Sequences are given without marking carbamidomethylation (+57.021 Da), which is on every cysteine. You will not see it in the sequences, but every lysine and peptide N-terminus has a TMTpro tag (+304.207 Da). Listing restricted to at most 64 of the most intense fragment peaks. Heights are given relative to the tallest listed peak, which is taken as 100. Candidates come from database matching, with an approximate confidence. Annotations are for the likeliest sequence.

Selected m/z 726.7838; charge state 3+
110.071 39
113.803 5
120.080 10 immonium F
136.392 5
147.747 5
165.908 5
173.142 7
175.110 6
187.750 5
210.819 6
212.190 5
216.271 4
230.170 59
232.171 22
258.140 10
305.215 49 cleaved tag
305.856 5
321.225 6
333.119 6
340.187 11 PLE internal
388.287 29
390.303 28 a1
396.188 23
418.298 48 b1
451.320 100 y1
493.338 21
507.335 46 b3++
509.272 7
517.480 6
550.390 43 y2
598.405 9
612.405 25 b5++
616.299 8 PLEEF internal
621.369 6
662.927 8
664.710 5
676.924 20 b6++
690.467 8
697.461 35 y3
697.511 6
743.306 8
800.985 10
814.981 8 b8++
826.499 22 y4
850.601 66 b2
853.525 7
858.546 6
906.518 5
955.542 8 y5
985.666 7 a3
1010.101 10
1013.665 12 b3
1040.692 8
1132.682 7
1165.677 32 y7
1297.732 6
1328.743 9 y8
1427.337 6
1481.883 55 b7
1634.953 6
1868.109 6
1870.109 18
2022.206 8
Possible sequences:
* LKYPLEEFVK (prob. 0.99)
Modifications: only the fixed ones | Molecular formula: C86[13C]21H171N15[15N]6O25 | Monoisotopic mass: 2177.3282 Da | Error: +0.6 ppm | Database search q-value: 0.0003 | From protein: 4-aminobutyrate aminotransferase, mitochondrial (ABAT, P80404) | Position in protein: 251-260 | Organism: Homo sapiens

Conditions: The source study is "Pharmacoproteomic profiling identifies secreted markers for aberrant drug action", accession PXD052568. The sample was taken from Homo sapiens. Conditions of this sample: strain: HepaRG. Peptides were produced with trypsin as the protease.